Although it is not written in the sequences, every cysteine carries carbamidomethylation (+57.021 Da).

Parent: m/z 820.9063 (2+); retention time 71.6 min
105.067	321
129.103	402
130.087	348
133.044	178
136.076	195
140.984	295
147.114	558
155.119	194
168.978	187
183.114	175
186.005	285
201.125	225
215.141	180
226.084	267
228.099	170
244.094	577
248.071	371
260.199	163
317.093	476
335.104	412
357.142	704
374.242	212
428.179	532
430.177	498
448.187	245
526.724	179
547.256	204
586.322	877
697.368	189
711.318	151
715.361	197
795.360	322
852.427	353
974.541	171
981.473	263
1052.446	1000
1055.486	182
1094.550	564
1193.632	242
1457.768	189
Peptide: SCSLVLEHQ[+0.9840]PDNIK - 99%
Molecular formula: C69H113N19O25S
Monoisotopic mass: 1639.7876 Da
Backbone bonds with an ion: 11 of 13
Organism: Homo sapiens
Observed mass: 1639.798 Da
Stretches of unproven order: S1-C2, P10-D11
Fragment ions: 129.103 y1-H2O, 130.087 y1-NH3, 133.044 imm(C(cam)), 147.114 y1, 183.114 internal-SL-H2O, 201.125 internal-SL, 248.071 b2, 260.199 y2, 317.093 b3-H2O, 335.104 b3, 374.242 y3, 430.177 b4-H2O, 448.187 b4, 547.256 b5, 586.322 y5, 697.368 y12++, 715.361 y6, 852.427 y7, 981.473 y8, 1055.486 b9, 1094.550 y9, 1193.632 y10

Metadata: Biological source: Homo sapiens. Sample details: method: Q Exactive, LC-MS/MS. Proteins were proteolysed with trypsin. Fragmentation was carried out by HCD.